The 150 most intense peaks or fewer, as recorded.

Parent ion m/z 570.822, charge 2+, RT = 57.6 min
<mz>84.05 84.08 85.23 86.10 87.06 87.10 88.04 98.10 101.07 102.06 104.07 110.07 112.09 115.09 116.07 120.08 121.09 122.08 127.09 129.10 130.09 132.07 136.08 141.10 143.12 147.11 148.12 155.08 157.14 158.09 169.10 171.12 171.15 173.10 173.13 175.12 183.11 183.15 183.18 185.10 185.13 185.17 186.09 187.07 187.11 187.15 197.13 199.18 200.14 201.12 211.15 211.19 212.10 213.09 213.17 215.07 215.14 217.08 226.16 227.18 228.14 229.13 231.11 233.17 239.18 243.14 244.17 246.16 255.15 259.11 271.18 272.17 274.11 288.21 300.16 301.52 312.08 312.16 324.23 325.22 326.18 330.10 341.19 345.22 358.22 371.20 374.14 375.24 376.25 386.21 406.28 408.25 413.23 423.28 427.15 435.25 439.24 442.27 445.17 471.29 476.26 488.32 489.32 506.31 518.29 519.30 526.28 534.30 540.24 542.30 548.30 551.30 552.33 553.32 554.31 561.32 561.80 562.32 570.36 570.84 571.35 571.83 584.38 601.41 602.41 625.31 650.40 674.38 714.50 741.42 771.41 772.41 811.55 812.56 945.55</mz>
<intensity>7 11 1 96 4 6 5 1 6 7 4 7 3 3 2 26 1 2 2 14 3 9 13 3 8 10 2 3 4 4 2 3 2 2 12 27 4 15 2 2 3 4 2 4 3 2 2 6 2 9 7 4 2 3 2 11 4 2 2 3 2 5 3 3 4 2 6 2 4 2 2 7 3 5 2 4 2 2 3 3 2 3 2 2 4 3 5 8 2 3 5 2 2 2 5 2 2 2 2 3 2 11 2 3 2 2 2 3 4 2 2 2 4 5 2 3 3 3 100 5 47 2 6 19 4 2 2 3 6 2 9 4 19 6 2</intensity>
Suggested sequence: [Formyl]-DADPILISLR
How sure: 85%
Modified residues: formylation on the N-terminus
Formula: C50H85N13O17
Monoisotopic mass: 1139.6186 Da
Bond coverage: 8 of 9
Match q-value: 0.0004
Protein match: Coronin-1B (CORO1B, Q9BR76)
Position in protein: 384-393
Organism: Homo sapiens
Precursor neutral mass: 1139.629 Da
Order not shown by the fragments: D1-A2
Labelled peaks:
| m/z | ion |
|---|---|
| 175.12 | y1 |
| 288.21 | y2 |
| 375.24 | y3 |
| 488.32 | y4 |
| 601.41 | y5 |
| 714.50 | y6 |
| 811.55 | y7 |
| 406.28 | y7++ |
| 215.07 | b2 |
| 330.10 | b3 |
| 427.15 | b4 |
| 540.24 | b5 |
| 158.09 | y1-NH3 |
| 271.18 | y2-NH3 |
| 471.29 | y4-NH3 |
| 584.38 | y5-NH3 |
| 312.08 | b3-H2O |
| 187.07 | a2 |
| 562.32 | p-NH3++ |
| 326.18 | DPI internal |
| 86.10 | immonium L/I |
| 88.04 | immonium D |
| 112.09 | immonium R-NH3 |
| 87.10 | immonium L/I iso1 |
| 602.41 | y5 iso1 |

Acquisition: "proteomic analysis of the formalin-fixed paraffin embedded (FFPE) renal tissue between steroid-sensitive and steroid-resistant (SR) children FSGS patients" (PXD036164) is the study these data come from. Source organism: Homo sapiens. The sample: material: kidney biopsy, formalin-fixed paraffin-embedded; clinical group: focal segmental glomerulosclerosis (children). The proteins underwent trypsin digestion. Instrument: Q Exactive HF, HCD.